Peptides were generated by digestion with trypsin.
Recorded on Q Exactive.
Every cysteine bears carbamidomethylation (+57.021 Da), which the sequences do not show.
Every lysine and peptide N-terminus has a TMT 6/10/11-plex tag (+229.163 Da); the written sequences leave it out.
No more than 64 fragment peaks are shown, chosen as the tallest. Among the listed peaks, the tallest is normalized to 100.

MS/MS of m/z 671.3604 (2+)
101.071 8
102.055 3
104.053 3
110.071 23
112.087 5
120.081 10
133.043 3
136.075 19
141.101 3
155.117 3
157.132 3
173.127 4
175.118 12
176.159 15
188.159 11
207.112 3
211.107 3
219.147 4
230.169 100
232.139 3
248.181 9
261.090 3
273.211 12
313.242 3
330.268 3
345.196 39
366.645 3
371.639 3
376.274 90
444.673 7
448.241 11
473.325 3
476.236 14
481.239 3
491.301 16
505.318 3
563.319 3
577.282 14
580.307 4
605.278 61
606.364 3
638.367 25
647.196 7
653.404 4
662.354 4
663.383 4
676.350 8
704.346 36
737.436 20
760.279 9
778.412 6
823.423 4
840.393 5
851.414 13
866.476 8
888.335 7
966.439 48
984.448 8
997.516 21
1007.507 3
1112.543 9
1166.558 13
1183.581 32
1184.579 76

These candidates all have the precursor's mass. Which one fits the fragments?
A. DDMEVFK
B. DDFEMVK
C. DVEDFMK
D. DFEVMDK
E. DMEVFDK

Result: E, DMEVFDK. Matched b and y ions: 4 for A, 4 for B, 4 for C, 6 for D and 12 for E.

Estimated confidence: 99%
Ion assignments: 102.055 is immonium E | 104.053 is immonium M | 120.081 is immonium F | 230.169 is cleaved tag | 261.090 is int ME | 345.196 is b1 | 376.274 is y1 | 448.241 is a2 | 476.236 is b2 | 491.301 is y2 | 577.282 is a3 | 605.278 is b3 | 638.367 is y3 | 662.354 is p-H2O++ | 676.350 is a4 | 704.346 is b4 | 737.436 is y4 | 823.423 is a5 | 851.414 is b5 | 866.476 is y5 | 966.439 is b6 | 997.516 is y6